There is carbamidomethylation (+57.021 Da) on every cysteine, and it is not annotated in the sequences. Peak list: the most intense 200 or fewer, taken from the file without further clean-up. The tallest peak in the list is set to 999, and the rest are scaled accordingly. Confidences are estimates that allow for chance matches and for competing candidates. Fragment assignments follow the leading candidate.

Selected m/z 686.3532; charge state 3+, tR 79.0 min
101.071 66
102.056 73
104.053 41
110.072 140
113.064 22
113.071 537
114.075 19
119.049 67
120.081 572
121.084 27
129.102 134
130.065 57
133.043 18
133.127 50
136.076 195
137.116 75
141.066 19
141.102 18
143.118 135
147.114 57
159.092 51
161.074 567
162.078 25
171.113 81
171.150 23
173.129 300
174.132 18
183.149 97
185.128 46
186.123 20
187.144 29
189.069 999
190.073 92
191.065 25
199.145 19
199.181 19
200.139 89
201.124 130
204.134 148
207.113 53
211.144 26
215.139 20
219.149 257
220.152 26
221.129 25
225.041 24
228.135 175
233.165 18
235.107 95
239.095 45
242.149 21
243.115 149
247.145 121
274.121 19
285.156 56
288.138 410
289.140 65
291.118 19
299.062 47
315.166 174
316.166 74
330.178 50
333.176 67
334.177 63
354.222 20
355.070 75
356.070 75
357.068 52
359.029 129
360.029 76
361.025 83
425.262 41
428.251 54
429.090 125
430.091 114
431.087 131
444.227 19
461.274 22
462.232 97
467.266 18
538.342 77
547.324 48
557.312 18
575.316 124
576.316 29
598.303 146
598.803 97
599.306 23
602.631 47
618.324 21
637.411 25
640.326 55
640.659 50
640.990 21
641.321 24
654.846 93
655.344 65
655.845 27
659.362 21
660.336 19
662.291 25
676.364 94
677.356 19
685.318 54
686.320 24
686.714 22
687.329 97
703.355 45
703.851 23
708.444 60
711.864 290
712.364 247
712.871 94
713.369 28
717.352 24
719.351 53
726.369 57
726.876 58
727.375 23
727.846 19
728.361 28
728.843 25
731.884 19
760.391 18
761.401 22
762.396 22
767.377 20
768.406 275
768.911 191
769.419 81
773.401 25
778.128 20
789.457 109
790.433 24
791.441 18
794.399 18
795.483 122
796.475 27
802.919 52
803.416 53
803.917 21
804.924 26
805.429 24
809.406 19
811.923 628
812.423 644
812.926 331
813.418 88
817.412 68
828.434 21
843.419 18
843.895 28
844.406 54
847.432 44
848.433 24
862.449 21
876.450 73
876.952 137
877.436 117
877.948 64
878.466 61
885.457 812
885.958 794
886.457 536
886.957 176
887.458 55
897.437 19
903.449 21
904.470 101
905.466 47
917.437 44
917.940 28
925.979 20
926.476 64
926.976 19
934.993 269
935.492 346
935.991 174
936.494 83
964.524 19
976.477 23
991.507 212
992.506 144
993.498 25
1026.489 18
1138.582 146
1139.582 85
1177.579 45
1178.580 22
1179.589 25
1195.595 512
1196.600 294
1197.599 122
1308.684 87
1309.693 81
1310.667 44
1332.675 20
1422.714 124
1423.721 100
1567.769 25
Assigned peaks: 102.06 -> Imm-E; 104.05 -> Imm-M; 120.08 -> Imm-F; 121.08 -> Imm-F 13C; 129.10 -> y1-H2O+; 143.12 -> internal LG-CO; 147.11 -> y1+; 161.07 -> a2+; 162.08 -> a2+ 13C; 171.11 -> internal LG; 173.13 -> internal SI-CO; 174.13 -> internal SI-CO 13C; 186.12 -> y2-H2O+; 187.14 -> internal LT-CO; 189.07 -> b2+; 190.07 -> b2+ 13C; 200.14 -> internal IN-CO; 201.12 -> internal SI; 204.13 -> y2+; 207.11 -> internal FS-CO; 215.14 -> internal LT; 219.15 -> internal VF-CO; 220.15 -> internal VF-CO 13C; 228.14 -> internal IN; 235.11 -> internal FS; 247.15 -> internal VF; 285.16 -> internal NLG; 288.14 -> b3+; 289.14 -> b3+ 13C; 315.17 -> y3-H2O+; 316.17 -> internal VFS-H2O; 333.18 -> y3+; 334.18 -> internal VFS; 428.25 -> internal SINL; 444.23 -> y8-NH3++; 461.27 -> y4+; 462.23 -> internal FSIN; 575.32 -> y5+; 576.32 -> y5+ 13C; 598.30 -> y11++; 598.80 -> y11++ 13C; 599.31 -> y11++ 13C2; 654.85 -> y12++; 655.34 -> y12++ 13C; 655.85 -> y12++ 13C2; 676.36 -> y6+; 703.36 -> y13-NH3++; 703.85 -> y13-NH3++ 13C; 711.86 -> y13++; 712.36 -> y13++ 13C; 712.87 -> y13++ 13C2; 713.37 -> y13++ 13C3; 768.41 -> y14++; 768.91 -> y14++ 13C; 769.42 -> y14++ 13C2; 802.92 -> y15-H2O++; 803.42 -> y15-H2O++ 13C; 803.92 -> y15-H2O++ 13C2; 811.92 -> y15++; 812.42 -> y15++ 13C; 812.93 -> y15++ 13C2; 862.45 -> b8+; 876.45 -> y16-H2O++; 876.95 -> y16-NH3++; 885.46 -> y16++; 885.96 -> y16++ 13C; 886.46 -> y16++ 13C2; 886.96 -> y16++ 13C3; 904.47 -> y8+; 905.47 -> y8+ 13C; 925.98 -> y17-H2O++; 926.48 -> y17-NH3++; 926.98 -> y17-NH3++ 13C; 934.99 -> y17++; 935.49 -> y17++ 13C; 935.99 -> y17++ 13C2; 936.49 -> y17++ 13C3; 991.51 -> y9+; 992.51 -> y9+ 13C; 1138.58 -> y10+; 1139.58 -> y10+ 13C; 1177.58 -> y11-H2O+; 1178.58 -> y11-H2O+ 13C; 1179.59 -> y11-H2O+ 13C2; 1195.60 -> y11+; 1196.60 -> y11+ 13C; 1197.60 -> y11+ 13C2; 1308.68 -> y12+; 1309.69 -> y12+ 13C; 1422.71 -> y13+; 1423.72 -> y13+ 13C
First choice: GMVFSINLGFSDLTNKEGK
Reliability: 0.99
PTMs: none
Chemical formula: C91H145N23O29S
Calculated mass: 2056.0299 Da
Mass error: +3.8 ppm
Protein: FACT complex subunit SPT16 (SUPT16H, Q9Y5B9)
Protein's organism: Homo sapiens

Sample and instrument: This sample is of Homo sapiens origin. Experimental condition: strain: Jurkat; extract: K-GG peptide immunoprecipitation; method: SILAC triple labelling (light/medium/heavy), basic reversed-phase fractionation; fraction: basic reversed-phase fraction 1. The enzyme used for digestion was trypsin. The method of fragmentation was HCD.